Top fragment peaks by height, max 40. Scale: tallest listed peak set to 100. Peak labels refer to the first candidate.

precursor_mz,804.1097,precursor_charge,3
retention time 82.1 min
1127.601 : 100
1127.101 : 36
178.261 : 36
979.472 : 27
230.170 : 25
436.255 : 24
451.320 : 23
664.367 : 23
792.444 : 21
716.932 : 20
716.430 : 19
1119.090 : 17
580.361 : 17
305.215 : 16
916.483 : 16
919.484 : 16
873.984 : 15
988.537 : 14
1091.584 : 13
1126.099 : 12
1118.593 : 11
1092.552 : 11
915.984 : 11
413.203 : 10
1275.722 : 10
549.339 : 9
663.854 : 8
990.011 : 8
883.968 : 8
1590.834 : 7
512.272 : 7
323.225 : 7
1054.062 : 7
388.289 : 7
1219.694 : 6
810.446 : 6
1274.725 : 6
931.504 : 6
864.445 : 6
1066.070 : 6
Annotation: 979.472 b6, 436.255 b1, 451.320 y1, 664.367 b3, 792.444 y4, 716.932 y10^2 13C, 716.430 y10^2, 580.361 y2, 305.215 intact tag, 916.483 b14^2 13C, 873.984 y13^2, 1092.552 b7, 915.984 b14^2, 549.339 b2, 1219.694 y8, 931.504 y14^2, 864.445 b5
ID: (tmtpro)-MLDAEDIVGTLRPDEK(tmtpro) (near certain)
Elemental formula: C92[13C]14H178N22[15N]4O34S
Explained intensity: 42%
Species: Mus musculus
Precursor neutral mass: 2409.307 Da
Order taken from the database: A4-E5, G9-R12, P13-D14

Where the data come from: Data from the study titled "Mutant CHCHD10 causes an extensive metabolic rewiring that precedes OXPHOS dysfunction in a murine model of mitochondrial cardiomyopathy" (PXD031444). Organism of origin: Mus musculus. Experimental condition: material: heart. The protease used was trypsin. Spectra from Orbitrap Fusion Lumos, fragmentation method HCD.